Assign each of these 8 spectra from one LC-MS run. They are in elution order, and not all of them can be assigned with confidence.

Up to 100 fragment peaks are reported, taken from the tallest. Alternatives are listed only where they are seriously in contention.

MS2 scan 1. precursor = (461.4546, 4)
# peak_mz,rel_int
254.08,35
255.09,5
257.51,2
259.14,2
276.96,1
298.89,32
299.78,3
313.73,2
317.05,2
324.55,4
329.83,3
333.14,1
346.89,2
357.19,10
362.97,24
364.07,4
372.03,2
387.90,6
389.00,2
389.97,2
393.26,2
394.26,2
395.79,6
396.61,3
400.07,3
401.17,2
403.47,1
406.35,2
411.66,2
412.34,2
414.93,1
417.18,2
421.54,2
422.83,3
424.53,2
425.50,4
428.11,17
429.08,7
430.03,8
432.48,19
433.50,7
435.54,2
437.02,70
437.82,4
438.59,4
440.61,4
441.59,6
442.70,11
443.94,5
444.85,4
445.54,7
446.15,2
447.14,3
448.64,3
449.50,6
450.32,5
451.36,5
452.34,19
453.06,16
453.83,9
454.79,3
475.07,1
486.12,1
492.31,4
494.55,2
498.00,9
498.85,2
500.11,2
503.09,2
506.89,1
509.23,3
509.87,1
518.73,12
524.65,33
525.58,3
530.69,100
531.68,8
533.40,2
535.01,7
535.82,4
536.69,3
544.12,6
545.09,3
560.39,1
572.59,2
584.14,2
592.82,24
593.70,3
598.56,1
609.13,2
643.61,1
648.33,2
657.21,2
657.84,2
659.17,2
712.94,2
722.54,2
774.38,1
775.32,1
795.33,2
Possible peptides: {"RPM(+15.99)EEDGEEKS(+79.97)PSKK": "85%", "RPM(+15.99)EEDGEEKSPS(+79.97)KK": "10%"}
Fragment ions (first sequence): y7++ 442.70, y9+++ 357.19, y10++ 592.82, y13+++ 530.69, b2 254.08, y8-H2O++ or y13-H3PO4+++ 498.00, parent-H3PO4++++ 437.02

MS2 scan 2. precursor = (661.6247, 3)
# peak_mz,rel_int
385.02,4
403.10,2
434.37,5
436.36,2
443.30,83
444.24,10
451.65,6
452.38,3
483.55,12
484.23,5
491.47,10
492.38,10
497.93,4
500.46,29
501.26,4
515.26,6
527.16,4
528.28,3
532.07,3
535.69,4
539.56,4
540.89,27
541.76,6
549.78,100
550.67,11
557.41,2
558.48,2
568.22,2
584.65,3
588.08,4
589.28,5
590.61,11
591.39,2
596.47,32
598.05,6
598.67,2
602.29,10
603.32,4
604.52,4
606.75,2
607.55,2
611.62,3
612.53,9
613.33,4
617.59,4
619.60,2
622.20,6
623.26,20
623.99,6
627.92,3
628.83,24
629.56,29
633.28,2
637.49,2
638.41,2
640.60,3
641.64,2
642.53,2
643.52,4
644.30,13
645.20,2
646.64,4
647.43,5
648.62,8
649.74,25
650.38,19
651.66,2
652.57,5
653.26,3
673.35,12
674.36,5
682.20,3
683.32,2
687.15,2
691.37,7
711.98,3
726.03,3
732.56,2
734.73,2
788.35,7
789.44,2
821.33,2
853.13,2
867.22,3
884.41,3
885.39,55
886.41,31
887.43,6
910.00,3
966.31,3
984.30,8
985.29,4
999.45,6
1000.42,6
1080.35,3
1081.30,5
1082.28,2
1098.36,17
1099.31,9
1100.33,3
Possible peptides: {"KSHS(+79.97)S(+79.97)PSLNPDASPVTAK": "45%", "KS(+79.97)HSS(+79.97)PSLNPDASPVTAK": "45%"}
Fragment ions (first sequence): y5 515.26, y6 602.29, y7 673.35, y8 788.35, y9 885.39, y9++ 443.30, y10 999.45, y10++ 500.46, y13++ 648.62, b5 687.15, b8 984.30, b9 1098.36, b9++ 549.78, b9-H2O++ 540.89, b11-H3PO4++ 606.75, y6 M+1 603.32, y7 M+1 674.36, y8 M+1 789.44, y9 M+1 886.41, b8 M+1 985.29, b9 M+1 1099.31

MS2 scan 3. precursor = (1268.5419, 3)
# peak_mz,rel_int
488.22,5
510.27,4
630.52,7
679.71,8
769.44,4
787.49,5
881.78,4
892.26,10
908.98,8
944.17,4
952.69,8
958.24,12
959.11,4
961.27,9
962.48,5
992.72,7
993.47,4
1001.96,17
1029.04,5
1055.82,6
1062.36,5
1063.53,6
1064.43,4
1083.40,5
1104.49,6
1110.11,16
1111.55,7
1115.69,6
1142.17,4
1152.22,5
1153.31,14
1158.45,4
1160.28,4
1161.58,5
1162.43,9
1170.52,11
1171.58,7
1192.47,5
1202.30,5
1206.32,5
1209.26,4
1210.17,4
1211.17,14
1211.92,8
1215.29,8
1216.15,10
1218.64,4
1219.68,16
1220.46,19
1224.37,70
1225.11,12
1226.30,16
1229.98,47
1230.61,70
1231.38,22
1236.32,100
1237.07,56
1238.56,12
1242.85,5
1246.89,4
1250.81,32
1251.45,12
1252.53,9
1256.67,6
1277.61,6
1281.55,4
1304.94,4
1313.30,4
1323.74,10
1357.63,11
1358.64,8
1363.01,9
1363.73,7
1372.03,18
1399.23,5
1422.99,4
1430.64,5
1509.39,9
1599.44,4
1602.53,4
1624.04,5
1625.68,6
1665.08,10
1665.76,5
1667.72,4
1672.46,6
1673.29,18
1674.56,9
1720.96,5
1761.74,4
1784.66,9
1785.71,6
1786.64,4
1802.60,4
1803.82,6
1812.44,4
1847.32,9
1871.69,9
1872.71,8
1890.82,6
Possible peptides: {"ETTQPETC(+57.02)DGHGC(+57.02)ETVSPSNSATPVSLGVQS(+79.97)PEHK": "80%", "ETTQPETC(+57.02)DGHGC(+57.02)ETVSPSNSATPVS(+79.97)LGVQSPEHK": "5%"}
Fragment ions (first sequence): y4 510.27, y8 961.27, y10 1161.58, y12 1357.63, y12++ 679.71, y18++ 958.24, y26++ 1372.03, y28++ 1509.39, b9 1062.36, b11 1256.67, b14 1602.53, b16 1802.60, b23++ 1224.37, y10-H3PO4 1063.53, y11-H3PO4 1162.43, y12-H3PO4++ 630.52, y19-H3PO4++ 952.69, y23-H2O++ 1237.07, b11-H2O 1238.56, b16-H2O 1784.66, b17-H2O 1871.69, y18-H3PO4++ or y26-H2O+++ 908.98, y19++ or y20-H3PO4++ 1001.96, parent-H3PO4+++ 1236.32, y10-H3PO4 M+1 1064.43, y12 M+1 1358.64, b17-H2O M+1 1872.71

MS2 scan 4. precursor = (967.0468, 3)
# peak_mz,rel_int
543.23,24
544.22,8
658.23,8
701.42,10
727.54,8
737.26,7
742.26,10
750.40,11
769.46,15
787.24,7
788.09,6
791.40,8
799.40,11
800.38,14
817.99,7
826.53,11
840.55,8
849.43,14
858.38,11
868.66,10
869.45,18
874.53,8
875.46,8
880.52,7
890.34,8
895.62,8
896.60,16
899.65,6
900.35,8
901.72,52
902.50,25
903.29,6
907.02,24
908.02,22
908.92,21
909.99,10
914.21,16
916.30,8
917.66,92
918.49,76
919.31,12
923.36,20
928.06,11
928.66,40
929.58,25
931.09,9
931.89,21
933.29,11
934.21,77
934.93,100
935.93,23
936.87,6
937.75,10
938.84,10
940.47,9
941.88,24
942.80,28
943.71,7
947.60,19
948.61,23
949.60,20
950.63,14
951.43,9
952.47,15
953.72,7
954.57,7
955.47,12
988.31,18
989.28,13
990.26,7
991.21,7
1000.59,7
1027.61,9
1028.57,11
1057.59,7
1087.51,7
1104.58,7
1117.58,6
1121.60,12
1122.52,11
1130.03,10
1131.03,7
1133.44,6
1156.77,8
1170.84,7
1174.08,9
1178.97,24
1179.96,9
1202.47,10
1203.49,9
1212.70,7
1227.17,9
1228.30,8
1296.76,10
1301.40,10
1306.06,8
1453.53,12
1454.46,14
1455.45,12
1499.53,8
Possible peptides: {"YDS(+79.97)DGEKS(+79.97)DDNLVVDVSNEDPSSPR": "90%", "Y(+79.97)DS(+79.97)DGEKSDDNLVVDVSNEDPSSPR": "5%"}
Fragment ions (first sequence): y5 543.23, y6 658.23, y7 787.24, y8 901.72, y9 988.31, y10 1087.51, y11 1202.47, y12 1301.40, b12 1499.53, b12++ 750.40, b14++ 849.43, b19++ 1121.60, b20-H3PO4++ 1130.03, parent-H3PO4+++ 934.21, y9 M+1 989.28, y11 M+1 1203.49

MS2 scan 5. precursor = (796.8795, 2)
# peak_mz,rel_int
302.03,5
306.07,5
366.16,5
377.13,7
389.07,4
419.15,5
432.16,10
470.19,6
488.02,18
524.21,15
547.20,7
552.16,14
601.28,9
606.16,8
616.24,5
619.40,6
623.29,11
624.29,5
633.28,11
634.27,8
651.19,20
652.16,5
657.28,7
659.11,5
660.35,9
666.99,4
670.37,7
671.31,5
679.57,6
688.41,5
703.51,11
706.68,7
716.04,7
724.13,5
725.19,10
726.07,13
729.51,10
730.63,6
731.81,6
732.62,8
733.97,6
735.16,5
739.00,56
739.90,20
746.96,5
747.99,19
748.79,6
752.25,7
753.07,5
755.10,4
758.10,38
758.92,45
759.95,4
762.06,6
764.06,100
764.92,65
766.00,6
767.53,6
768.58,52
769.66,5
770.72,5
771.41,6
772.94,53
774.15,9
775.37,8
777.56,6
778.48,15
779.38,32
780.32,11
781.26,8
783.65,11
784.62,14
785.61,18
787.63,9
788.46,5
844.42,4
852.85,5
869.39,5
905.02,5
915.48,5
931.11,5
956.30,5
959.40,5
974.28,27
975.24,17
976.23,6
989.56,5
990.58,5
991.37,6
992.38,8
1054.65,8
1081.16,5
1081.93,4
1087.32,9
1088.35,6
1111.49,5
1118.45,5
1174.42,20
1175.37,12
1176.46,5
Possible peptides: {"YAALSLSETS(+79.97)LTEK": "55%", "YAALSLSETSLT(+79.97)EK": "25%", "YAALSLSET(+79.97)SLTEK": "15%"}
Fragment ions (first sequence): y3 377.13, y5 657.28, y6 758.10, y8 974.28, y9 1087.32, y10 1174.42, b3 306.07, b4 419.15, y6-H3PO4 660.35, y8-H2O 956.30, y9-H3PO4 989.56, b6-H2O 601.28, b11-H3PO4 1118.45, b5-H2O or y8++ 488.02, parent-H3PO4++ 747.99, parent-H2O++ 787.63, y8 M+1 975.24, y9 M+1 1088.35, y10 M+1 1175.37

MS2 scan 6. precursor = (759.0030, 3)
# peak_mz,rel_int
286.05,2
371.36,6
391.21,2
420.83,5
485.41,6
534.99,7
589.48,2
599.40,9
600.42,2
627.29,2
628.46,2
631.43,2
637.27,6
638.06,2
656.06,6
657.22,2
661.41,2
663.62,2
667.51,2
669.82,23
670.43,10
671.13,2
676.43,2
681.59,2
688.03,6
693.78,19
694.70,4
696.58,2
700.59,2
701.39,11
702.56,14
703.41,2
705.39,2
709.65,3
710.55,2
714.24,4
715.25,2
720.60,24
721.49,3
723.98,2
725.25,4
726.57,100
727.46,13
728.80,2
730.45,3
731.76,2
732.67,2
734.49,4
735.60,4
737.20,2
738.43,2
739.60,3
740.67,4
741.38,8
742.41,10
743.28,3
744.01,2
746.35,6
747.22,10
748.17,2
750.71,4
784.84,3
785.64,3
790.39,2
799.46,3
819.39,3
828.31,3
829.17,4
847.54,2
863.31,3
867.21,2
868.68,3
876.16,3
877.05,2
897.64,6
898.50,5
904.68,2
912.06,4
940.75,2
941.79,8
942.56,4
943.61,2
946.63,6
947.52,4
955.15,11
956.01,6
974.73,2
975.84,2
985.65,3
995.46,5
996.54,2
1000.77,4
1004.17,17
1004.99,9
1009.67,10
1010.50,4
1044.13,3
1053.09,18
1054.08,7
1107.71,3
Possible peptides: {"AVDS(+79.97)SS(+79.97)EEIEVEVPVVDRR": "55%", "AVDS(+79.97)S(+79.97)SEEIEVEVPVVDRR": "35%", "AVDSS(+79.97)S(+79.97)EEIEVEVPVVDRR": "10%"}
Fragment ions (first sequence): y6 741.38, y10++ 599.40, y12++ 720.60, y15++ 912.06, y16++ 995.46, y17++ 1053.09, y17+++ 702.56, y17-H3PO4++ 1004.17, parent-H3PO4+++ 726.57

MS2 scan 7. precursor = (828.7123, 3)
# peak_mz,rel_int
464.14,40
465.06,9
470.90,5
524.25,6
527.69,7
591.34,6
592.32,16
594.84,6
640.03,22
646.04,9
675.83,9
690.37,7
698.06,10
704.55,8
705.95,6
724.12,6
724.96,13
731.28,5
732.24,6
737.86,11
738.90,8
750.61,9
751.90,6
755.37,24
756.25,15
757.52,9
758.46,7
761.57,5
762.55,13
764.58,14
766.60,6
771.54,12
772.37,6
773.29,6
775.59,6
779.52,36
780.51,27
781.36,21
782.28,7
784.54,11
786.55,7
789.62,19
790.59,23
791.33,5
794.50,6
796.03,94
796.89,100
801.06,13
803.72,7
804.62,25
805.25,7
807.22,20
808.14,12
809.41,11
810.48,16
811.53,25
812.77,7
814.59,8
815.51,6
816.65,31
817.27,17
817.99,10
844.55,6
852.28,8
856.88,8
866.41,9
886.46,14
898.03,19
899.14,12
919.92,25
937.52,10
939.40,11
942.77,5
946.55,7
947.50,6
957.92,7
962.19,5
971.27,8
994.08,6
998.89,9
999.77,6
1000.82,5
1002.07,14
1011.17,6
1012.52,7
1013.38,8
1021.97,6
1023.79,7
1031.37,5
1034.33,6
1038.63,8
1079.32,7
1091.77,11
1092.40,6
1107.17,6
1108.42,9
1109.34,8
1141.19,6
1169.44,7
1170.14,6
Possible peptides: {"TFC(+57.02)GT(+79.97)PDYIAPEIIAYQPYGK": "55%", "T(+79.97)FC(+57.02)GTPDYIAPEIIAYQPYGK": "40%"}
Fragment ions (first sequence): y4 464.14, y5 592.32, y6 755.37, y8 939.40, y10++ 591.34, y11++ 640.03, y12++ 675.83, y18++ 1038.63, y7-NH3 809.41, b15-H3PO4++ 816.65, b16-H3PO4++ 898.03, parent-H3PO4+++ 796.03, y4 M+1 465.06, y6 M+1 756.25

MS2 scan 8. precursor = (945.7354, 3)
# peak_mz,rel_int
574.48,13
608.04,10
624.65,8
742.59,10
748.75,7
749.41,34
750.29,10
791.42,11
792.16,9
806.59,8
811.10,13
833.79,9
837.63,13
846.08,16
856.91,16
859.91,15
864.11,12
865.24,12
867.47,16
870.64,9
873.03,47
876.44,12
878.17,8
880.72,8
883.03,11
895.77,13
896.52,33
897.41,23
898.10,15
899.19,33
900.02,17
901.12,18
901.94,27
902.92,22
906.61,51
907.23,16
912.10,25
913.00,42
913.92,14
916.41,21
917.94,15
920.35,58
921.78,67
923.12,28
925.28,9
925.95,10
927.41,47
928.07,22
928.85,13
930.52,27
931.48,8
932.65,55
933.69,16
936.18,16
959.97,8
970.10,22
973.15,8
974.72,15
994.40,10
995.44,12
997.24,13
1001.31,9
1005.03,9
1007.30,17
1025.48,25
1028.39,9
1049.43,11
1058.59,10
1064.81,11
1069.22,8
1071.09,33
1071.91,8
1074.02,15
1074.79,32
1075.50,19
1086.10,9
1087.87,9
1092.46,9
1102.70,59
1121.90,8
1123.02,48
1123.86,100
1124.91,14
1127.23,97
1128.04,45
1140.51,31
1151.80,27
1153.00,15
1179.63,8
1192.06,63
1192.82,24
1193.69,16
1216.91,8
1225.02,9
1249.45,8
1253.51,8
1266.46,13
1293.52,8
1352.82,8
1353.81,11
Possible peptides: {"ES(+79.97)ETFSDSS(+79.97)PIEIIDEFPTFVSAK": "30%", "ESETFS(+79.97)DSS(+79.97)PIEIIDEFPTFVSAK": "20%", "ESET(+79.97)FSDSS(+79.97)PIEIIDEFPTFVSAK": "20%"}
Fragment ions (first sequence): y7 749.41, y8 896.52, y9 1025.48, y10 1140.51, y11 1253.51, y13++ 748.75, y23++ 1353.81, b18++ 1092.46, b8-H3PO4 865.24, b15-H3PO4++ 856.91, parent-H3PO4+++ 913.00, y7 M+1 750.29, y8 M+1 897.41

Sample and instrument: The sample under study is from Mus musculus. Sample conditions: material: hippocampus; time: 9 months of age; extract: TiO2-enriched phosphopeptides. Protein cleavage by trypsin. Tandem mass spectra were obtained on LTQ Orbitrap Elite by means of CID fragmentation. Fragment masses are of low resolution, good to about 0.5 m/z.